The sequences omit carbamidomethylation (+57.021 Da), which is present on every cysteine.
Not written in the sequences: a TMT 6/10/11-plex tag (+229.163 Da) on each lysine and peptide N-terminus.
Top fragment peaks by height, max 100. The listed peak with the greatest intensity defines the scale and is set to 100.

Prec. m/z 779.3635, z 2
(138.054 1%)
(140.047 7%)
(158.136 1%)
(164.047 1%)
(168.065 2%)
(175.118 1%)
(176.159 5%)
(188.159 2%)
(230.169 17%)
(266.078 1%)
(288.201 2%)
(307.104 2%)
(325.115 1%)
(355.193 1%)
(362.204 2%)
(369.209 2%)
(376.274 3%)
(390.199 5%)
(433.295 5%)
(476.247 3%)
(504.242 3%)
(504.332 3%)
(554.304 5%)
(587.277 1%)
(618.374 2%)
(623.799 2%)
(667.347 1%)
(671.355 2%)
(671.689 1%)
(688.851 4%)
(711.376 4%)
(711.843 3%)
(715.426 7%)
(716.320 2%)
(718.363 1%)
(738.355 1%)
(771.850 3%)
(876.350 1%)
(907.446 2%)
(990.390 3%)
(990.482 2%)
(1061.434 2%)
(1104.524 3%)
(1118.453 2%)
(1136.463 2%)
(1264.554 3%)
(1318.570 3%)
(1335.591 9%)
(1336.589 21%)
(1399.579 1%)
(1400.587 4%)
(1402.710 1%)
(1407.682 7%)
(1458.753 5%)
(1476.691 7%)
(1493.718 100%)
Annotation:
- y1 +K, 376.27
- y2 +G, 433.30
- y3 +A, 504.33
- y4 +N, 618.37
- y6 +EC, 907.45
- b1 +C, 390.20
- b2 +N, 504.24
- y7-CH4SO, 990.48
- y8-CH4SO, 1104.52
- b3-CH4SO, 587.28
- b4-CH4SO, 716.32
- b5-CH4SO, 876.35
- b6-CH4SO, 990.39
- b7-CH4SO, 1061.43
- b8-CH4SO, 1118.45
- a1, 362.20
- a2, 476.25
- tag ion, 230.17
Call: CNM[Oxidation]ECNAGK
Confidence: strong
Mods: oxidation on M3
Elemental formula: C55[13C]8H106N16[15N]2O21S3
Share of listed intensity explained: 21%

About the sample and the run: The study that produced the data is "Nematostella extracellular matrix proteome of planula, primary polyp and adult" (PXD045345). Organism: Nematostella vectensis. Proteolysis: trypsin. Run on Q Exactive.